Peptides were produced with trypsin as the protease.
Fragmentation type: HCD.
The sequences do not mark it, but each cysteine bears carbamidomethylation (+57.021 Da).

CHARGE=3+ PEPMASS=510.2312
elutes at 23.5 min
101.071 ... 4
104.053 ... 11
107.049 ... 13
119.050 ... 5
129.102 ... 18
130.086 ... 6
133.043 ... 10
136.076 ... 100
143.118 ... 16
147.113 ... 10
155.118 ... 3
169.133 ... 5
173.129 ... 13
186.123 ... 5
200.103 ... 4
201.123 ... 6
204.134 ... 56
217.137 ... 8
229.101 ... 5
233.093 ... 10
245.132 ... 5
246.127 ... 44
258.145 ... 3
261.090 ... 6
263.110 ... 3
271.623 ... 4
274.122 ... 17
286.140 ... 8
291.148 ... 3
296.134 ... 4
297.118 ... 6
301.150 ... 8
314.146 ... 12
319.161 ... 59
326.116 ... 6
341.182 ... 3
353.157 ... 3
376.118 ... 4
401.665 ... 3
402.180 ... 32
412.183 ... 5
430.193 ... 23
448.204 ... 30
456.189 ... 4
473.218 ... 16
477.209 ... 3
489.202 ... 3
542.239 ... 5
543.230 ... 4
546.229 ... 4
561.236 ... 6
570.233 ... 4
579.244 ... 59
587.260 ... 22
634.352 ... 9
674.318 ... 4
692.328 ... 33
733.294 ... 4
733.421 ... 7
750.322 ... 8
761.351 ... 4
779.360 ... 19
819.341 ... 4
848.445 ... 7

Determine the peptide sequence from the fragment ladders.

Given a precursor m/z of 510.2312 and a charge of 3+, the neutral mass equals 1527.672 Da.

y series, read from the C-terminus, starting from water plus a proton (19.018):
y1 147.113: +128.095 = K
y2 204.134: +57.021 = G
y3 319.161: +115.027 = possibly D
y4 448.204: +129.043 = E
y5 579.244: +131.040 = M
y6 692.328: +113.084 = L/I
y7 779.360: +87.032 = S
Beyond the last y ion, up to the whole peptide (MH+): 749.32 = unidentified residues

b series from the N-terminal end, starting value H+ (1.007):
b2 274.122: +273.115 = a gap that could be C(+57.02) + L/I, or S + W
b3 402.180: +128.058 = Q
b4 473.218: +71.038 = A
b5 587.260: +114.042 = N
b6 750.322: +163.062 = Y

Combined: (273.115 Da)QANYSLME(115.027 Da)GK. These steps give only the mass of each gap. L = Leu or Ile.

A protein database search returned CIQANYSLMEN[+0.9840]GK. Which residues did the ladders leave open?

The gap of 273.115 is C[+57.0215]I, calculated 273.115.
The gap of 115.027 is N[+0.9840], calculated 115.027.
Its calculated mass is 1527.670 Da, and the precursor gives 1527.672.

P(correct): 99%
Annotation: imm(Q) (101.07); imm(M) (104.05); y_1-H2O (129.10); y_1-NH3 (130.09); a_1 (133.04); imm(Y) (136.08); y_1 (147.11); int SL-CO (173.13); y_2-H2O (186.12); int QA (200.10); int SL (201.12); y_2 (204.13); int LM-CO (217.14); int ME-CO (233.09); int LM (245.13); a_2 (246.13); int ME (261.09); b_2 (274.12); y_3-H2O (301.15); int QAN (314.15); y_3 (319.16); int MEN[+0.9840] (376.12); b_3 (402.18); y_4-H2O (430.19); y_4 (448.20); b_4-NH3 (456.19); b_4 (473.22); int QANY (477.21); int LMEN[+0.9840] (489.20); y_5-H2O (561.24); b_5-NH3 (570.23); y_5 (579.24); b_5 (587.26); y_6-H2O (674.32); y_6 (692.33); b_6-NH3 (733.29); b_6 (750.32); y_7-H2O (761.35); y_7 (779.36); b_7-H2O (819.34)